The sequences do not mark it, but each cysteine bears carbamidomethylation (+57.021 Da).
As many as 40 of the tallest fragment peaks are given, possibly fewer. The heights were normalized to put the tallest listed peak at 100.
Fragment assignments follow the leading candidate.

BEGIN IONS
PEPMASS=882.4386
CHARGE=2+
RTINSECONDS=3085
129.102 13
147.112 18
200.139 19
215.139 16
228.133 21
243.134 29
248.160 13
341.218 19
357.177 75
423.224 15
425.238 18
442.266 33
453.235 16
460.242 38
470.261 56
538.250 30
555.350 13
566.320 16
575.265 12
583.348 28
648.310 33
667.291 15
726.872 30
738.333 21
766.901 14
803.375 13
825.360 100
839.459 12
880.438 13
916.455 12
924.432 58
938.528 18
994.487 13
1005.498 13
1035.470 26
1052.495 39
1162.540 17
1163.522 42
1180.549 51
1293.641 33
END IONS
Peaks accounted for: 147.112 y1+, 423.224 y3+, 538.250 y4+, 667.291 y5+, 738.333 y6+, 825.360 y7+, 924.432 y8+, 1052.495 y9+, 1180.549 y10+, 1293.641 y11+, 243.134 b2+, 357.177 b3+, 470.261 b4+, 583.348 b5+, 839.459 b7+, 938.528 b8+, 129.102 y1-H2O+, 1035.470 y9-NH3+, 1162.540 y10-H2O+, 1163.522 y10-NH3+, 453.235 b4-NH3+, 566.320 b5-NH3+, 215.139 a2+, 442.266 a4+, 555.350 a5+, 200.139 int(NL-CO), 228.133 int(NL), 341.218 int(NLL)
Best match: LENLLQQVSAEDFEK at M+1 (confidence 90%)
PTMs: none; Molecular formula: C77H123N19O28; Calculated mass: 1761.8785 Da; Explained intensity: 79%; Bond coverage: 12 of 14; From protein: Dedicator of cytokinesis protein 8 (DOCK8, Q8NF50); Protein's organism: Homo sapiens; Precursor neutral mass: 1762.863 Da (M+1 peak)

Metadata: The origin of the sample is Homo sapiens. The proteins had been digested by trypsin. Frag. method: HCD.